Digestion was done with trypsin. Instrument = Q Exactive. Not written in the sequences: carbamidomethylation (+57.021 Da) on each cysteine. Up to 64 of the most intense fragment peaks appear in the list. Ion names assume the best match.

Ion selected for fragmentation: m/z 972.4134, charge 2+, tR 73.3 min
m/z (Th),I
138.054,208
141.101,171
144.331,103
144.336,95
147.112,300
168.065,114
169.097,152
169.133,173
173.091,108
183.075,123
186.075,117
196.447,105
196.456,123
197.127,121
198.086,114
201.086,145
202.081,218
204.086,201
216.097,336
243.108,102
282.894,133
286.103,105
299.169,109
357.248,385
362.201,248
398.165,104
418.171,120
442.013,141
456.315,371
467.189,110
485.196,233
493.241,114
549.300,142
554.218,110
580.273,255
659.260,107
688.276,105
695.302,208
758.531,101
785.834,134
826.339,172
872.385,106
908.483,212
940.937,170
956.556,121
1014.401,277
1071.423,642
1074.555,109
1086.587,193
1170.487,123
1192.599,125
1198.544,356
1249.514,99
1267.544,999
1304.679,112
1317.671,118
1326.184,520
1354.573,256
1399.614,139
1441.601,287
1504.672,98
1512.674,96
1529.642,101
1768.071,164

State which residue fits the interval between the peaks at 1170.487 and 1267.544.
The observed gap, 97.057, agrees with the residue mass of proline (P), 97.053.

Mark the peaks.
mz,ion
147.112,y1
362.201,y3
493.241,y4
580.273,y5
695.302,y6
826.339,y7
1014.401,y9
1071.423,y10
1170.487,y11
1267.544,y12
1354.573,y13
1441.601,y14
201.086,b2
1249.514,b13
183.075,b2-18
398.165,b4-18
485.196,b5-18
659.260,b7-18
173.091,a2
169.133,internal-PV-28
197.127,internal-PV
198.086,internal-TN-18
202.081,internal-NS
216.097,internal-TN

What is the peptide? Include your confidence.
{"EATNSSSPVGGMMDSMSQK": "secure"}